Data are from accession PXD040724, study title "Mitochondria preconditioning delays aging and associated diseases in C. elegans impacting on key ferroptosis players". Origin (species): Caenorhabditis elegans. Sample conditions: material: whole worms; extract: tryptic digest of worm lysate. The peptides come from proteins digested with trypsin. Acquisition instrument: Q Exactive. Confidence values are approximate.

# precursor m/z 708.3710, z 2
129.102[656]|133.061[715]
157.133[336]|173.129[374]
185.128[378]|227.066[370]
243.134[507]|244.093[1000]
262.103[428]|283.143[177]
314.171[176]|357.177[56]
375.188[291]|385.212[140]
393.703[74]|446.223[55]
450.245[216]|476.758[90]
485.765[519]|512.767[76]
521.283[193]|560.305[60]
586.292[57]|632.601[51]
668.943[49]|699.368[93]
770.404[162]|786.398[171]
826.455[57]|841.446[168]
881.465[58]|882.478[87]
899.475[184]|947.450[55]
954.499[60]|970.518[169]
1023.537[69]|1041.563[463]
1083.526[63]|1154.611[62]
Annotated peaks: y1 (133.061); y2 (262.103); y3 (375.188); y4 (446.223); b7 (786.398); b7++ (393.703); b8 (899.475); b8++ (450.245); b9 (970.518); b9++ (485.765); b10 (1041.563); b10++ (521.283); y2-H2O (244.093); y3-H2O (357.177); b8-H2O (881.465); b9-H2O++ (476.758); b10-H2O (1023.537); b10-NH3++ (512.767); a2 (173.129); p-H2O++ (699.368); int AL-CO (157.133); int AL (185.128); int LE (243.134); int EAL (314.171)
Proposed sequence: TVKEQEALAALEN
ID confidence: confident, 99%
Could also be: none close
PTMs: none | Theoretical neutral mass: 1414.7304 Da | Mass error: -2.1 ppm | Source protein: Probable ATP synthase subunit g 2, mitochondrial (asg-2, Q18803) | Residues: 119-131 | Order taken from the database: T1-A7